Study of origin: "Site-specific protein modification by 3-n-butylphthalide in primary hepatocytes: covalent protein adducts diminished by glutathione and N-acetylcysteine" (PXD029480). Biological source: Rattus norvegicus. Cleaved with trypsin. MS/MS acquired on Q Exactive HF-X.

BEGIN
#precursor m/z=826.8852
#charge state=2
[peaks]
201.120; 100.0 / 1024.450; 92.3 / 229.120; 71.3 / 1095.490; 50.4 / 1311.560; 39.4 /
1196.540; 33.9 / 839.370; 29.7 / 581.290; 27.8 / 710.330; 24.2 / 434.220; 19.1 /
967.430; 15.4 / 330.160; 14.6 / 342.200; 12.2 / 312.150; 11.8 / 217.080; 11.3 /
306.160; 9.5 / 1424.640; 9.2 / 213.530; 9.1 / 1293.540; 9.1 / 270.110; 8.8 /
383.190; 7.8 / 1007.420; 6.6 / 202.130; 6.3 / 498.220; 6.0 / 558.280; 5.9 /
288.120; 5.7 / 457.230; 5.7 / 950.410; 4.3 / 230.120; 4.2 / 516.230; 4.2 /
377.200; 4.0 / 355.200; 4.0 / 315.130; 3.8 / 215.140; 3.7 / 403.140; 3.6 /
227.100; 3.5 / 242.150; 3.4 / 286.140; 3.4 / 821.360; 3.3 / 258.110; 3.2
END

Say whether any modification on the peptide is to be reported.
No modification to report.

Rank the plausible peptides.
DILDTAGQEEFGAMR
Est. probability: 99%

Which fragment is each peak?
306.16	y2+ +MR
377.20	y3+ +A
434.22	y4+ +G
581.29	y5+ +F
710.33	y6+ +E
839.37	y7+ +E
967.43	y8+ +Q
1024.45	y9+ +G
1095.49	y10+ +A
1196.54	y11+ +T
1311.56	y12+ +D
1424.64	y13+ +L
229.12	b2+ +DI
342.20	b3+ +L
457.23	b4+ +D
558.28	b5+ +T
821.36	y7-H2O+
950.41	y8-NH3+
1007.42	y9-NH3+
1293.54	y12-H2O+
201.12	a2+
217.08	DT internal
258.11	QE internal
270.11	DTA-H2O internal
288.12	DTA internal
315.13	GQE internal

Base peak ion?
m/z 201.120: a2+, the first 2 residues (DI), charge 1+, minus CO.

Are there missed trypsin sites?
No missed cleavages.